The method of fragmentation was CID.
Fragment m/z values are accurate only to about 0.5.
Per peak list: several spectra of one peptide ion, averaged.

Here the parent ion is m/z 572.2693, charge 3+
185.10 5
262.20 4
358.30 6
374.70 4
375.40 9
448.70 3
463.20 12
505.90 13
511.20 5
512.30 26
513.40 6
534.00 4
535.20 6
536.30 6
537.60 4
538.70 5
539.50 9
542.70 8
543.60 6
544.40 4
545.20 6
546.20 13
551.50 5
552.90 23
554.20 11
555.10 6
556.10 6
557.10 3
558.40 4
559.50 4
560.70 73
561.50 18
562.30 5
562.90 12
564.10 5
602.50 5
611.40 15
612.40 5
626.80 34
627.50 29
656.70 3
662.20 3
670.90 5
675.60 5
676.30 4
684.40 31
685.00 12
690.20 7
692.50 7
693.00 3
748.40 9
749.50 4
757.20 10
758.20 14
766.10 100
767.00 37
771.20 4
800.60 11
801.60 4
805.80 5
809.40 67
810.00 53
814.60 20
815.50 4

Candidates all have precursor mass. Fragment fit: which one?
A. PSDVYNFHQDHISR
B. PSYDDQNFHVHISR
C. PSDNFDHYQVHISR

The answer is B.

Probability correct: 0.99
Marked peaks:
262.20	y2
512.30	y4
611.40	y5
748.40	y6
626.80	y10²⁺
684.40	y11²⁺
766.10	y12²⁺
809.40	y13²⁺
185.10	b2
463.20	b4
552.90	b9²⁺
670.90	b11²⁺
800.60	y13-H2O²⁺
513.40	y4 13C
612.40	y5 13C
749.50	y6 13C